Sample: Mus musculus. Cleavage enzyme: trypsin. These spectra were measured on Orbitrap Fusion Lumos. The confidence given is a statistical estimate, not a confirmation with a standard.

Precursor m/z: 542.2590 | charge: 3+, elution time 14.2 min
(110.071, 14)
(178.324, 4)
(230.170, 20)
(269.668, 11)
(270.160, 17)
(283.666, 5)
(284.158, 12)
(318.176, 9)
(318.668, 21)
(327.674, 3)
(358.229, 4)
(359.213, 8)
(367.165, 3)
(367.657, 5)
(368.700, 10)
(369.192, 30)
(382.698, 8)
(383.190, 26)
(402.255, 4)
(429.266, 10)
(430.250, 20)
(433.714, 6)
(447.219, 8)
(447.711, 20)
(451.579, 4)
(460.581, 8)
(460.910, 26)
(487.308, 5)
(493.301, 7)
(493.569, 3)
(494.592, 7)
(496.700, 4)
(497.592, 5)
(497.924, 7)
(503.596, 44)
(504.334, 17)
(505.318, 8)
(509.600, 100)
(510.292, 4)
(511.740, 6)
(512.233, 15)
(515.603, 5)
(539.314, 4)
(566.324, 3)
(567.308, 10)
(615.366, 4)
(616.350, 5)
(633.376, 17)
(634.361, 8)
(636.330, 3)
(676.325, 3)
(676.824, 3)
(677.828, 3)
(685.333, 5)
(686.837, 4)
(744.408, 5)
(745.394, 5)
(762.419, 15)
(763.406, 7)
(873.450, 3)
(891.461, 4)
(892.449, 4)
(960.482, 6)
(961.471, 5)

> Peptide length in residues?
Residue count: 9.

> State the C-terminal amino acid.
E, that is, glutamate.

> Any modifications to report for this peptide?
Yes, list a TMT 6/10/11-plex tag on the N-terminus, phosphorylation on S4 and a TMT 6/10/11-plex tag on K8.

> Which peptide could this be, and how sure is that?
(tmt)-QAHS(ph)EEEK(tmt)E 99%

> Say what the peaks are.
505.318 = y2, 634.361 = y3, 763.406 = y4, 892.449 = y5, 358.229 = b1, 429.266 = b2, 566.324 = b3, 283.666 = b3^2, 367.165 = b4^2, 487.308 = y2-H2O, 616.350 = y3-H2O, 745.394 = y4-H2O, 961.471 = y6-H3PO4, 318.176 = b4-H3PO4^2, 382.698 = b5-H3PO4^2, 447.219 = b6-H3PO4^2, 511.740 = b7-H3PO4^2, 509.600 = p-H3PO4^3, 110.071 = immonium H, 230.170 = intact tag

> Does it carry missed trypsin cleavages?
1 left uncut: after K8.

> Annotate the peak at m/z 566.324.
m/z 566.324 is b3: the first 3 residues (QAH), charge 1+.

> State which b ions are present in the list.
b1, b2, b3 and b4.